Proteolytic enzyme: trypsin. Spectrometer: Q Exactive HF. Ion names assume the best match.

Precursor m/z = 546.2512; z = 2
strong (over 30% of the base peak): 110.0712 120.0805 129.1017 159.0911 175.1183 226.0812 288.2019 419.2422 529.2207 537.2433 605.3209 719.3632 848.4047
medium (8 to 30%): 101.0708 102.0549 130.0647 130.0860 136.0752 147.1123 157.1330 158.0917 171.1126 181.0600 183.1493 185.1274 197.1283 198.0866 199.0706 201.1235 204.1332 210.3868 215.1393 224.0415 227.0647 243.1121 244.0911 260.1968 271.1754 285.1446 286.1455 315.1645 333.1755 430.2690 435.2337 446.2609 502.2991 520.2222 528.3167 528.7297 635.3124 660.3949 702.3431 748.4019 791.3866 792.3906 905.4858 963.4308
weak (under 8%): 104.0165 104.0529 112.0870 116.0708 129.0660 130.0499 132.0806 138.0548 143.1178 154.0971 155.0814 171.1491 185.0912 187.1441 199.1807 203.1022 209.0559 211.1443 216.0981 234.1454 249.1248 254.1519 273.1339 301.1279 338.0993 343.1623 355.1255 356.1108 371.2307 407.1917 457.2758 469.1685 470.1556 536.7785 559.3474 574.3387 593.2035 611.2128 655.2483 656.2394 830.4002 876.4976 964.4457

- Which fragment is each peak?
  175.1183 y1 | 288.2019 y2 | 419.2422 y3 | 605.3209 y4 | 719.3632 y5 | 848.4047 y6 | 963.4308 y7 | 244.0911 b2 | 158.0917 y1-NH3 | 271.1754 y2-NH3 | 702.3431 y5-NH3 | 830.4002 y6-H2O | 226.0812 b2-H2O | 227.0647 b2-NH3 | 355.1255 b3-H2O | 356.1108 b3-NH3 | 469.1685 b4-H2O | 655.2483 b5-H2O | 101.0708 a1 | 216.0981 a2 | 537.2433 parent-H2O 2+ | 273.1339 NW-CO internal | 301.1279 NW internal | 102.0549 E immonium | 104.0529 M immonium | 112.0870 R-NH3 immonium | 159.0911 W immonium

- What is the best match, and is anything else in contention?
  1. QDENWMLR 0.99

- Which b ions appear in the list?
  b2.